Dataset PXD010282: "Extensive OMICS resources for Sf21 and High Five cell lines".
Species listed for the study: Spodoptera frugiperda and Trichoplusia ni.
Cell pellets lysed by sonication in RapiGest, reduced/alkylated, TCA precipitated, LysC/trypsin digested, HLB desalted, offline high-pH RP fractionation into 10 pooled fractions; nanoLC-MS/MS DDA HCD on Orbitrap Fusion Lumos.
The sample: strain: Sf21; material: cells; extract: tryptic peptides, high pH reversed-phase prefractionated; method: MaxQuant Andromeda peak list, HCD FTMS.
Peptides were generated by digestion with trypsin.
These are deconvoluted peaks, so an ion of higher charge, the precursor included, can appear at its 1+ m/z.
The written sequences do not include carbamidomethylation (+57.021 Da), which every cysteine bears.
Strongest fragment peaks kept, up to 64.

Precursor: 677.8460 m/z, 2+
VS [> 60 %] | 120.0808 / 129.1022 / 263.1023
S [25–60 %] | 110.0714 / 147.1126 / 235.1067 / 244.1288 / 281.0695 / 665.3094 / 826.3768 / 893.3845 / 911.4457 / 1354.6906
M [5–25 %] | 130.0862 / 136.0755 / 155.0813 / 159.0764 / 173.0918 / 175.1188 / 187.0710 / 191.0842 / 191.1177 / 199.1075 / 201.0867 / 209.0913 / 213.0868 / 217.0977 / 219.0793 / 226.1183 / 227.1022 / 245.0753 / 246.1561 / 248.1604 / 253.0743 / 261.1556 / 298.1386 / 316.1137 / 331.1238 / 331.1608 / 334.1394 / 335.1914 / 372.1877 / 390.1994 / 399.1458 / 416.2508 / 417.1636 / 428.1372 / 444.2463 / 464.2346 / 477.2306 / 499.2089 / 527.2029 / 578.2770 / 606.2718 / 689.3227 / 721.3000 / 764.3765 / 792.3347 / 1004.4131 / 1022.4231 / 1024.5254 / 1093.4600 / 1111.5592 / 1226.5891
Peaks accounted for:
  147.1126 y1
  248.1604 y2
  335.1914 y3
  464.2346 y4
  578.2770 y5
  665.3094 y6
  764.3765 y7
  911.4457 y8
  1024.5254 y9
  1111.5592 y10
  1226.5891 y11
  244.1288 b2
  331.1608 b3
  444.2463 b4
  129.1022 y1-H2O
  130.0862 y1-NH3
  226.1183 b2-H2O
  227.1022 b2-NH3
  416.2508 a4
  1354.6906 prec
  331.1238 int(SNE)
  120.0808 immonium F
Best hit: KDSIFVSNESTK, probability 0.99
Theoretical neutral mass: 1353.6776 Da
Backbone bonds with an ion: 11 of 11
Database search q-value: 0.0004
Measured neutral mass: 1353.677 Da